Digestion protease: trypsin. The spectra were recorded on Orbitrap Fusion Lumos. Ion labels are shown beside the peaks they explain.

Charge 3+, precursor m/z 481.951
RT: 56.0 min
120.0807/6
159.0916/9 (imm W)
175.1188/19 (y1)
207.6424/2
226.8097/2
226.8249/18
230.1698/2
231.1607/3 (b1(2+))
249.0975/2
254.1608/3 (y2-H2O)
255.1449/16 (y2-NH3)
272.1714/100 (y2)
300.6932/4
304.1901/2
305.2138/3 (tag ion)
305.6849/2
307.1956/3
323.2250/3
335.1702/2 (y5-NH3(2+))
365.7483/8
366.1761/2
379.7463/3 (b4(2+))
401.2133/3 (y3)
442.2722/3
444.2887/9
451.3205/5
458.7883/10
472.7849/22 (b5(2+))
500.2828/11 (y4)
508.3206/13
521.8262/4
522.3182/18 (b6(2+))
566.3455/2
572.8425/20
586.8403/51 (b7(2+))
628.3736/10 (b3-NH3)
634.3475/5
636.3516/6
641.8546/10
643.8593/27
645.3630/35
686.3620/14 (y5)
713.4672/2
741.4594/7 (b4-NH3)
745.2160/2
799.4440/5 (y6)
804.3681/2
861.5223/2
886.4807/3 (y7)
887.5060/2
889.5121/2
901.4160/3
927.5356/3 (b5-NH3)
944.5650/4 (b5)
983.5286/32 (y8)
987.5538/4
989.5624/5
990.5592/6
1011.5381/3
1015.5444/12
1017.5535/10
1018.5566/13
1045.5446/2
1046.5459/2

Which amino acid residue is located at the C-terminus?
Arginine [R].

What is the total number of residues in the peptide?
Number of residues: 9.

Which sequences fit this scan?
(tmtpro)-RPSLWVEPR (0.99)

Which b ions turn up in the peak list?
b1, b4, b5, b6 and b7.

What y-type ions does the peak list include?
y1, y2, y3, y4, y5, y6, y7 and y8.